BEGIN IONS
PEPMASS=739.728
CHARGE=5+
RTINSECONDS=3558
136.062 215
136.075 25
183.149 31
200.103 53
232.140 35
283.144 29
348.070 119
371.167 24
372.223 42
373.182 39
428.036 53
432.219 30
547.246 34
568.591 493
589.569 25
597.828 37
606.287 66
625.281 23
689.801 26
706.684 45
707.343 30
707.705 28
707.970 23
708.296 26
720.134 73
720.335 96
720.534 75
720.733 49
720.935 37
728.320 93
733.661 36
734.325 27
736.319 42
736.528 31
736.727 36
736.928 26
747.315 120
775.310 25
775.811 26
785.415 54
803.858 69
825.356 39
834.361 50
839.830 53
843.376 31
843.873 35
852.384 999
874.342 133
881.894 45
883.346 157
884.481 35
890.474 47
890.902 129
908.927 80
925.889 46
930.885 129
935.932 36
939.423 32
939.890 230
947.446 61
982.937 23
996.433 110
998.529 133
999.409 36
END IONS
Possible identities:
1. SERPEEPNKAS(ph)DEESLLPIDEHIEEGHDAEGR - 98%
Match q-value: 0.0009
Residues the ladder does not order: S1-R3, P4-E6, P7-N8, K9-E13, H22-I23, G26-H27, A29-E30, G31-R32
Explained peaks:
232.140	y2
371.167	y7(2+)
373.182	b3
432.219	y4
547.246	y5
568.591	y15(3+)
606.287	y16(3+)
625.281	y11(2+)
689.801	y12(2+)
720.134	prec-H3PO4(5+)
720.335	prec-H3PO4(5+) 13C
720.534	prec-H3PO4(5+) 13C2
720.733	prec-H3PO4(5+) 13C3
728.320	b6
736.319	prec-NH3(5+)
747.315	y13(2+)
775.310	b13(2+)
775.811	b13(2+) 13C
803.858	y14(2+)
834.361	b15-H3PO4(2+)
839.830	b14(2+)
843.376	y15-H2O(2+)
843.873	y15-NH3(2+)
852.384	y15(2+)
874.342	b15-H2O(2+)
883.346	b15(2+)
890.902	b16-H3PO4(2+)
908.927	y16(2+)
930.885	b16-H2O(2+)
939.423	b8
939.890	b16(2+)
947.446	b17-H3PO4(2+)
996.433	b17(2+)
999.409	y9

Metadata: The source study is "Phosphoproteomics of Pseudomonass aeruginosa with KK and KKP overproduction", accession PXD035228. Organism(s): Pseudomonas aeruginosa PAO1. LB cultures with L-arabinose induction; urea lysis, trypsin digestion, reduction/alkylation, phosphopeptide enrichment; nano-LC (EASY-nLC 1000, 15 cm C18) with data-dependent MS/MS on Q Exactive Plus/HF; MaxQuant search. Sample conditions: strain: PAO1; genotype: overexpression of pfkA-pfkB-pfpC (KKP) from pHERD20T; treatment: L-arabinose induction; medium: LB with ampicillin. The digest was prepared with trypsin. Mass spectrometer Q Exactive HF, fragmentation HCD.